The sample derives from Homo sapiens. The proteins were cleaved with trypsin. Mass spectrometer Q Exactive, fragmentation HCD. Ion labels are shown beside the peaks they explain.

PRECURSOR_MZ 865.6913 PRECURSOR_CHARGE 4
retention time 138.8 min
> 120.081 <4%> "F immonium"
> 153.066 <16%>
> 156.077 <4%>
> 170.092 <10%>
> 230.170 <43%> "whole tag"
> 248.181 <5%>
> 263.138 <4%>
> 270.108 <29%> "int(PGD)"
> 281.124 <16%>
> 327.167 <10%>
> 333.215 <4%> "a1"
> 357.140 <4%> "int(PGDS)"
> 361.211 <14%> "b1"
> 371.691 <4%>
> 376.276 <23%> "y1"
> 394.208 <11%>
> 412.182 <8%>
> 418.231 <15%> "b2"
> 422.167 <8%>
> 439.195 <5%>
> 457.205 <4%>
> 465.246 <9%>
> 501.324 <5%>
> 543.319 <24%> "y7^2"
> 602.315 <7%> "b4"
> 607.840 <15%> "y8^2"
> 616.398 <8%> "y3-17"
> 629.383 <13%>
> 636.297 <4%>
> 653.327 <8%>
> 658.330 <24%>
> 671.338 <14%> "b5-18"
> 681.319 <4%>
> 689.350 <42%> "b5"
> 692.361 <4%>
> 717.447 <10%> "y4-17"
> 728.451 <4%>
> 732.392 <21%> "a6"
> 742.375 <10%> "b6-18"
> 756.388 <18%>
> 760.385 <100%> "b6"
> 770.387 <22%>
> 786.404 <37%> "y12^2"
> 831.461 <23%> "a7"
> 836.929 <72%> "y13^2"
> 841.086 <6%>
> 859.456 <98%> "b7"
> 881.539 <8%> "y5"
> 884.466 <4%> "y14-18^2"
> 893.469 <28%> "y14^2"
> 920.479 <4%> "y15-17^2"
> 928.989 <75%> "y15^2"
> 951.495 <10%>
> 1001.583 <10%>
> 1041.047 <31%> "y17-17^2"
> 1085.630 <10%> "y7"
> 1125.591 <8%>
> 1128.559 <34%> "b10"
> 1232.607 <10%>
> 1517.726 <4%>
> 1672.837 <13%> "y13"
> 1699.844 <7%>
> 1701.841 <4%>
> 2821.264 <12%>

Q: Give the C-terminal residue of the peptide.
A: K, lysine.

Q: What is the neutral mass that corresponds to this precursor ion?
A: It comes to 3458.736 Da, via (m/z − 1.00728) × 4.

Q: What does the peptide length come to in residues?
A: Length: 29 residues.

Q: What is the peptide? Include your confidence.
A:
1) [TMT6plex]-MGPSSAVPGDSM[Oxidation]QLAITGGNEEGFFTTRK[TMT6plex] 99%

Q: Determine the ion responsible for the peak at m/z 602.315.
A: It is b4 at m/z 602.315: the first 4 residues (MGPS), charge 1+.

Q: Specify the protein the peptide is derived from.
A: Isoform C of Fibulin-1 (FBLN1, P23142-4), residues 606 to 634.

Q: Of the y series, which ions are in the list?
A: y1, y5, y7, y8, y12, y13, y14 and y15.

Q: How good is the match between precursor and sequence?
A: The expected m/z is 865.6877, making the error +4.2 ppm.